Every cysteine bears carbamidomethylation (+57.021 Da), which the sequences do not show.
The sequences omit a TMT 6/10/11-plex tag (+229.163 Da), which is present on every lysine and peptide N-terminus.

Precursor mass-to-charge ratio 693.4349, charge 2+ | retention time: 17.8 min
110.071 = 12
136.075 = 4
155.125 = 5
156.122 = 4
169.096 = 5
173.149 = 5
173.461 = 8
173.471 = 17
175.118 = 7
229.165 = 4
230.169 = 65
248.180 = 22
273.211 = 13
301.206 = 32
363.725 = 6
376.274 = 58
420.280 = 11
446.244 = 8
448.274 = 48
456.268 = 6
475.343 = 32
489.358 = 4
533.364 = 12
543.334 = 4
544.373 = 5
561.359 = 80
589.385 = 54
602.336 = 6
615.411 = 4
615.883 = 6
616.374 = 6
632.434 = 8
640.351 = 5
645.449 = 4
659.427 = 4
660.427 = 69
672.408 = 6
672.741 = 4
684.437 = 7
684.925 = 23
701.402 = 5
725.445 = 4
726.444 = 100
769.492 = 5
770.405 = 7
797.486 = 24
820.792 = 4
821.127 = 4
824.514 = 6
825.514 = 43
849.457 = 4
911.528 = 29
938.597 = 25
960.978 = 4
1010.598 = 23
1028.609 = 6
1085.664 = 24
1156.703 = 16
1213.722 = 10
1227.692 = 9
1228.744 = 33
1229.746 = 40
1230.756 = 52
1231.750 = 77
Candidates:
  AFLVHNVK, 99%
Formula: C60[13C]8H110N14[15N]2O14
Monoisotopic mass: 1384.8597 Da
Explained intensity: 65%
Backbone bonds with an ion: 7 of 7
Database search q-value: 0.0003
From protein: 60S ribosomal protein L32-like protein (CTHT_0027000, G0S6V4)
Taxon: Chaetomium thermophilum
Observed mass: 1384.855 Da
Order not fixed by the main ion series: none
Annotated peaks:
110.071 = 12 <immonium H>
136.075 = 4 <?>
155.125 = 5 <?>
156.122 = 4 <?>
169.096 = 5 <?>
173.149 = 5 <?>
173.461 = 8 <?>
173.471 = 17 <?>
175.118 = 7 <?>
229.165 = 4 <?>
230.169 = 65 <intact tag>
248.180 = 22 <?>
273.211 = 13 <a1+>
301.206 = 32 <b1+>
363.725 = 6 <y4++>
376.274 = 58 <y1+>
420.280 = 11 <a2+>
446.244 = 8 <?>
448.274 = 48 <b2+>
456.268 = 6 <b6++>
475.343 = 32 <y2+>
489.358 = 4 <?>
533.364 = 12 <a3+>
543.334 = 4 <y7++>
544.373 = 5 <?>
561.359 = 80 <b3+>
589.385 = 54 <y3+>
602.336 = 6 <?>
615.411 = 4 <?>
615.883 = 6 <?>
616.374 = 6 <?>
632.434 = 8 <a4+>
640.351 = 5 <?>
645.449 = 4 <?>
659.427 = 4 <?>
660.427 = 69 <b4+>
672.408 = 6 <?>
672.741 = 4 <?>
684.437 = 7 <parent-H2O++>
684.925 = 23 <parent-NH3++>
701.402 = 5 <?>
725.445 = 4 <?>
726.444 = 100 <y4+>
769.492 = 5 <a5+>
770.405 = 7 <?>
797.486 = 24 <b5+>
820.792 = 4 <?>
821.127 = 4 <?>
824.514 = 6 <?>
825.514 = 43 <y5+>
849.457 = 4 <?>
911.528 = 29 <b6+>
938.597 = 25 <y6+>
960.978 = 4 <?>
1010.598 = 23 <b7+>
1028.609 = 6 <?>
1085.664 = 24 <y7+>
1156.703 = 16 <?>
1213.722 = 10 <?>
1227.692 = 9 <?>
1228.744 = 33 <?>
1229.746 = 40 <?>
1230.756 = 52 <?>
1231.750 = 77 <?>

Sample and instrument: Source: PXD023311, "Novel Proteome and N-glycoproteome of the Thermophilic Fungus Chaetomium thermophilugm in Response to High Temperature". The specimen is from Thermochaetoides thermophila. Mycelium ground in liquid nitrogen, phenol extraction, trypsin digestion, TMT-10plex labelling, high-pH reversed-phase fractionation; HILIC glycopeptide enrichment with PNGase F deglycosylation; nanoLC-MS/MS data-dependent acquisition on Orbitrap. Experimental condition: strain: CGMCC 3.17990; material: mycelium; medium: CCM medium; time: 3 days growth; temperature: 30, 50 and 55 °C mixed in one TMT set; fraction: 12. Proteolytic enzyme: trypsin. Spectra from Q Exactive Plus, fragmentation method HCD.